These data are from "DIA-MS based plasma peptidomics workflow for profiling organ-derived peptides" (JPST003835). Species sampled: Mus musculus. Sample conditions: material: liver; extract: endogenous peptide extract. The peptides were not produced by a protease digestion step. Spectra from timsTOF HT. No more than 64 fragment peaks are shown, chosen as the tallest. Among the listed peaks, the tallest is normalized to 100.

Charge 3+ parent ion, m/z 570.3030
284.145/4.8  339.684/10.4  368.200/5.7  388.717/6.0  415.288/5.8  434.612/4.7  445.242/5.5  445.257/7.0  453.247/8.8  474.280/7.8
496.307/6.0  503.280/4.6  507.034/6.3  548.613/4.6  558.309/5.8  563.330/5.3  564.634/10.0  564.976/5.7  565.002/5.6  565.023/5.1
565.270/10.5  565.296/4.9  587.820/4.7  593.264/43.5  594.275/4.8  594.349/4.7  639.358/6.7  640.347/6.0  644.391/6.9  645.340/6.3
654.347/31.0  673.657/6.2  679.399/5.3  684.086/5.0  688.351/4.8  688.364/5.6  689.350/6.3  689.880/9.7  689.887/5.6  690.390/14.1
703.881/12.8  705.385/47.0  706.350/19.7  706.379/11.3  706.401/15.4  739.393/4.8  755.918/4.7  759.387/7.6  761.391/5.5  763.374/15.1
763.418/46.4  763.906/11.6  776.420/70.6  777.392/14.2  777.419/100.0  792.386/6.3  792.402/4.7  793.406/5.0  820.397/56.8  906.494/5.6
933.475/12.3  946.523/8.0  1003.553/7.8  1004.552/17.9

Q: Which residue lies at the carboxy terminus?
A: H, that is, histidine.

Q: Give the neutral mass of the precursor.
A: Neutral mass = 3 × (m/z − 1.00728) = 1707.887 Da.

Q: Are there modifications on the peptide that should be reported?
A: No modification to report.

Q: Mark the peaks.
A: 558.31 = y4 | 705.39 = y5 +F | 776.42 = y6 +A | 388.72 = y6^2 | 445.26 = y7^2 +L | 946.52 = y8 +G | 1003.55 = y9 +G | 689.88 = y12^2 +DFL | 593.26 = b5 | 706.35 = b6 +L | 763.37 = b7 +G | 820.40 = b8 +G | 933.48 = b9 +L | 654.35 = b12^2 +AFR | 703.88 = b13^2 +V | 777.42 = b14^2 +F | 759.39 = y6-17 | 688.35 = b6-18 | 645.34 = b12-18^2 | 565.27 = a5 | 792.40 = a8 | 564.63 = p-17^3 | 474.28 = int AFRV

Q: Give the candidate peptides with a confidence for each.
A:
* SSRDFLGGLAFRVFH, 99%